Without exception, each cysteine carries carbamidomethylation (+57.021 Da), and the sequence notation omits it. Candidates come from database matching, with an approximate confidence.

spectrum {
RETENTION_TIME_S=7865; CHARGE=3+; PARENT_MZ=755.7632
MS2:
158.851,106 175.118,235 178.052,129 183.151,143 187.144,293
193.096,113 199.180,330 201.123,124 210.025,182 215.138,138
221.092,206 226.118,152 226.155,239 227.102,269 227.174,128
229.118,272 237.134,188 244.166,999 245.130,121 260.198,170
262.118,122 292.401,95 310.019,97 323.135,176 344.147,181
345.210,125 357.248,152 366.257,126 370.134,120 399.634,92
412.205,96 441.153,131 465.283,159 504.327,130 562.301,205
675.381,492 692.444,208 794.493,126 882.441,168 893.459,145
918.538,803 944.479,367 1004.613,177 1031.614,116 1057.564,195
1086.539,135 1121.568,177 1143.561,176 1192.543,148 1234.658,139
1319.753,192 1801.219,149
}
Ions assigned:
244.166,y_2
357.248,y_3
692.444,y_6
918.538,y_8
1031.614,y_9
229.118,b_2
344.147,b_3
1121.568,b_9
1234.658,b_10
226.155,y_2-H2O
201.123,a_2
562.301,int. PEVHV
675.381,int. PEVHVL
Assignment: LDDPQWRPLLLPEVHVLPK
Chance of being right: 90%
Modified residues: none; Share of listed intensity explained: 39%; Backbone bonds with an ion: 8 of 18; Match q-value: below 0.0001; From protein: Uncharacterized protein (LtaPh_1503300, A0A640KHI2); Position in protein: 149-167; Organism: Leishmania tarentolae; Observed mass: 2264.268 Da

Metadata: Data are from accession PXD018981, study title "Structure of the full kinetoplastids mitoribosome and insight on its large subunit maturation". Species listed for the study: Leishmania tarentolae and Trypanosoma cruzi cruzi. Digestion protease: trypsin. Analysis was carried out on Q Exactive.